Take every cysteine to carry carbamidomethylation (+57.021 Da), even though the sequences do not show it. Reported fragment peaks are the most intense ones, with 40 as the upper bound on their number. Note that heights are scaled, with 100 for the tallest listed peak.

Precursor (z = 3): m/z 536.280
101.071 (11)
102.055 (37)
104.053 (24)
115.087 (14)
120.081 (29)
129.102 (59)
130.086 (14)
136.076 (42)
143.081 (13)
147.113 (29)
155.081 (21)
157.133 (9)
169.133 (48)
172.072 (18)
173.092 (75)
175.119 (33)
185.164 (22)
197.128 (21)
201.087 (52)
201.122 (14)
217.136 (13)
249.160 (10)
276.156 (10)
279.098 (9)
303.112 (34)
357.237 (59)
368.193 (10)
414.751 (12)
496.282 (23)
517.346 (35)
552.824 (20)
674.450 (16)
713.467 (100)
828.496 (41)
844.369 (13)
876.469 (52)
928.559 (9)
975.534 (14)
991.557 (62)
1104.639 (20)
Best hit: AENGMIYDPVTIKR
Conf.: near certain, 99%
Other contenders: nothing close
Elemental formula: C70H115N19O22S
Bonds covered: 7 of 13
Observed mass: 1605.818 Da
Order not shown by the fragments: A1-E2, N3-M5, P9-V10, T11-K13
Labelled peaks: 175.119: y1, 517.346: y4, 713.467: y6, 357.237: y6 2+, 828.496: y7, 414.751: y7 2+, 991.557: y8, 496.282: y8 2+, 1104.639: y9, 552.824: y9 2+, 201.087: b2, 173.092: a2, 169.133: internal PV-CO, 172.072: internal NG, 197.128: internal PV, 201.122: internal VT, 279.098: internal YD, 303.112: internal NGM, 102.055: imm. E, 104.053: imm. M, 136.076: imm. Y

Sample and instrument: Digest: trypsin. For these measurements the instrument was Orbitrap Exploris 480 and fragmentation was done by HCD.